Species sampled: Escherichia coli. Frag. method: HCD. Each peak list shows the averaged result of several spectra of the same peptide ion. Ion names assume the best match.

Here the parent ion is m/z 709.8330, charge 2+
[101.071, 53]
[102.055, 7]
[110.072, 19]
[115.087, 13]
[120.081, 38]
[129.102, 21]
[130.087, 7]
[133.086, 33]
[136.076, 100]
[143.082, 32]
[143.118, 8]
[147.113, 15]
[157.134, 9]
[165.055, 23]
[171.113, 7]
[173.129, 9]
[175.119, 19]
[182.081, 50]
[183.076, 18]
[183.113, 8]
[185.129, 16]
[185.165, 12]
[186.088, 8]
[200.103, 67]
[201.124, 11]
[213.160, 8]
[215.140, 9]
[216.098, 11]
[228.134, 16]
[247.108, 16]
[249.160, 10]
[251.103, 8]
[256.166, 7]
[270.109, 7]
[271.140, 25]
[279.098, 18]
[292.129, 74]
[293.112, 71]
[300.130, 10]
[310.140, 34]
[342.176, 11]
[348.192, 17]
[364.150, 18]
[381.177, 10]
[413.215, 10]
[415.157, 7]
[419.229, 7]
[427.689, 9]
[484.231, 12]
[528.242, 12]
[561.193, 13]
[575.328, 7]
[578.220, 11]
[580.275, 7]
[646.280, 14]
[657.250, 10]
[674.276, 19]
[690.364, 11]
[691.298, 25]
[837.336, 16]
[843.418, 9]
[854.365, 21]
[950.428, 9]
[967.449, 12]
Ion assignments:
101.07: imm Q
136.08: imm Y
182.08: y1
251.10: a2
256.17: int. LAA
271.14: int. AAQ
279.10: b2
292.13: y2-H2O
293.11: y2-NH3
300.13: int. ANN
310.14: y2
342.18: int. NNI
348.19: int. YLA
364.15: y3-NH3
381.18: y3
413.22: int. ANNI
415.16: int. DANN
419.23: int. YLAA
561.19: b5-NH3
578.22: b5
674.28: b6-NH3
691.30: b6
837.34: b7-NH3
854.37: b7
950.43: b8-NH3
967.45: b8
Peptide: YDANNIYLAAQY - very high, 99%
Modifications: none | Molecular formula: C65H91N15O21 | Calculated mass: 1417.6514 Da | Share of listed intensity explained: 54% | Bond coverage: 8 of 11 | Protein: Outer membrane porin C (ompC, P06996) | Organism: Escherichia coli | Residues the ladder does not order: Y1-D2, A3-N5